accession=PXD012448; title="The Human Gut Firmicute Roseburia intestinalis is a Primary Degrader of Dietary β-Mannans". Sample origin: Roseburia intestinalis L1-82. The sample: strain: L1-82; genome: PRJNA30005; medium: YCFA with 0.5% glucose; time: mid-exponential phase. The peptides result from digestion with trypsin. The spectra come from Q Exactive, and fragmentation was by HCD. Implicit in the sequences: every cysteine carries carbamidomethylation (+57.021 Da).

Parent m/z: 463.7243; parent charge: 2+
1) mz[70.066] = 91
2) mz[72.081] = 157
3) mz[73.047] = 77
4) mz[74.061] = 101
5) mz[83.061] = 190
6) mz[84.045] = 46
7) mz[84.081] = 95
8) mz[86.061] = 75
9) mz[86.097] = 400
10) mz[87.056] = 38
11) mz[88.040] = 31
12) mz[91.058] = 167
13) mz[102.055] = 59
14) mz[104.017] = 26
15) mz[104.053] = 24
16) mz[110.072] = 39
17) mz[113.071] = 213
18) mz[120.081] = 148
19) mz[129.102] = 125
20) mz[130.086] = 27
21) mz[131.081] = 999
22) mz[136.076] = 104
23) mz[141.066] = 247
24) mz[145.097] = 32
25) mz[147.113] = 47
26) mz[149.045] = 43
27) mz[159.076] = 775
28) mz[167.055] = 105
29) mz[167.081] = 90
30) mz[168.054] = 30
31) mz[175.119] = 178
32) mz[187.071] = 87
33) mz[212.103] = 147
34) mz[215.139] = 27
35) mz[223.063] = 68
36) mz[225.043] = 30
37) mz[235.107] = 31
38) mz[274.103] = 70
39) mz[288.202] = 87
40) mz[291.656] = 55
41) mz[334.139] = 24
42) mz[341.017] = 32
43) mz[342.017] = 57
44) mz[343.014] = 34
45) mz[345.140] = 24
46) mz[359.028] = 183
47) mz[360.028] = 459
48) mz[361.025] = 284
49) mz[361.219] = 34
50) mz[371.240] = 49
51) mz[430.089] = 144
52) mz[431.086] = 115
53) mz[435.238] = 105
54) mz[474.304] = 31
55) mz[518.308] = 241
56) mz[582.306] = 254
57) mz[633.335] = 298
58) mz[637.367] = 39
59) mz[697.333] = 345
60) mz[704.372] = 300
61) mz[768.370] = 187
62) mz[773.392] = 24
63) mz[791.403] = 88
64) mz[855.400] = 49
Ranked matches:
1. ASADFM[Oxidation]IR (0.99)
Elemental formula: C39H63N11O13S
Mass error: +1.4 ppm
Explained intensity: 59%
Bond coverage: 7 of 7
Order not shown by the fragments: none
Peak assignments:
imm(L/I): 86.097
imm(D): 88.040
imm(M): 104.053
imm(F): 120.081
a2: 131.081
b2-H2O: 141.066
b2: 159.076
y1: 175.119
internal AD: 187.071
b3-H2O: 212.103
internal SAD: 274.103
y2: 288.202
y4^2+: 291.656
internal ADF: 334.139
b4: 345.140
y3-CH4SO: 371.240
y3: 435.238
y4-CH4SO: 518.308
y4: 582.306
y5-CH4SO: 633.335
y5: 697.333
y6-CH4SO: 704.372
y6: 768.370
y7-CH4SO: 791.403
y7: 855.400